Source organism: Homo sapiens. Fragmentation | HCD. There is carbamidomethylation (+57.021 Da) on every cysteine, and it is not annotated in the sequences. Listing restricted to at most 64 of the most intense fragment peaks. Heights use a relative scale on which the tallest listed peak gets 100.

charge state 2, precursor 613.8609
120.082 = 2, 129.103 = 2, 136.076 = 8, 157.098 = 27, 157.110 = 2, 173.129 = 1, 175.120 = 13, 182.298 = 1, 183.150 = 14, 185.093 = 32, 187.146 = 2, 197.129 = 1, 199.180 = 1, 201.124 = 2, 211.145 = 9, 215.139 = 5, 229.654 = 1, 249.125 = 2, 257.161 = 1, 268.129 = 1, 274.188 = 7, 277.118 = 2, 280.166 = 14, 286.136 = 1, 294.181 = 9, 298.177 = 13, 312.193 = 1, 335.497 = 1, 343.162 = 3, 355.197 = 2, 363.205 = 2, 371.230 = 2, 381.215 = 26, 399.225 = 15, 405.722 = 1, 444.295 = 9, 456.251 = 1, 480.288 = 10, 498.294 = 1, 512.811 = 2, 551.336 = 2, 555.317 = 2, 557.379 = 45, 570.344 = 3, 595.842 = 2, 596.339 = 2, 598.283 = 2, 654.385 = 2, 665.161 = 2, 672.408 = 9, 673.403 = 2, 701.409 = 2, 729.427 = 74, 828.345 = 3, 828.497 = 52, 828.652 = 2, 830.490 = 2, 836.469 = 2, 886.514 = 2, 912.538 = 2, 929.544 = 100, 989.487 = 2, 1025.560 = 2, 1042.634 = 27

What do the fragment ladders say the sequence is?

The precursor at m/z 613.8609, charge 2+, has a neutral mass of 1225.707 Da.

y ions, from the C-terminus, starting at water plus a proton (19.018):
y1 175.120: +156.102 = R
y2 274.188: +99.068 = V
y4 444.295: +170.107 = possibly A + V, or G + L/I
y5 557.379: +113.084 = L/I
y6 672.408: +115.029 = D
y7 729.427: +57.019 = G
y8 828.497: +99.070 = V
y9 929.544: +101.047 = T
y10 1042.634: +113.090 = L/I
Remainder from the last y ion to MH+: 184.08 = possibly P + S

From a start of one proton (1.007), the b ions read from the N-terminal end:
b2 185.093: +184.086 = possibly P + S
b3 298.177: +113.084 = L/I
b4 399.225: +101.048 = T
b5 498.294: +99.069 = V
b6 555.317: +57.023 = G

That gives <184.086>LTVGDL<170.107>VR; these steps do not settle the rest. L stands for leucine or isoleucine, which have the same mass.

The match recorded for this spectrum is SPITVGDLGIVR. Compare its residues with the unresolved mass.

184.086 Da is SP, whose residues add up to 184.085.
170.107 Da is GI, whose residues add up to 170.106.
The peptide's calculated mass is 1225.703 Da.

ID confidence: 99%
Fragment matches:
y_1	175.120
y_2	274.188
y_4	444.295
y_5	557.379
y_6	672.408
y_7	729.427
y_8	828.497
y_9	929.544
y_10	1042.634
y_11++	570.344
b_2	185.093
b_3	298.177
b_4	399.225
b_5	498.294
b_6	555.317
y_1-H2O	157.110
y_2-NH3	257.161
y_10-H2O++	512.811
b_3-H2O	280.166
b_4-H2O	381.215
b_5-H2O	480.288
a_2	157.098
a_4	371.230
TV-CO internal	173.129
PI-CO internal	183.150
IT-CO internal	187.146
IT-H2O internal	197.129
TV internal	201.124
PI internal	211.145
IT internal	215.139
PIT-H2O internal	294.181
PIT internal	312.193
GDLG internal	343.162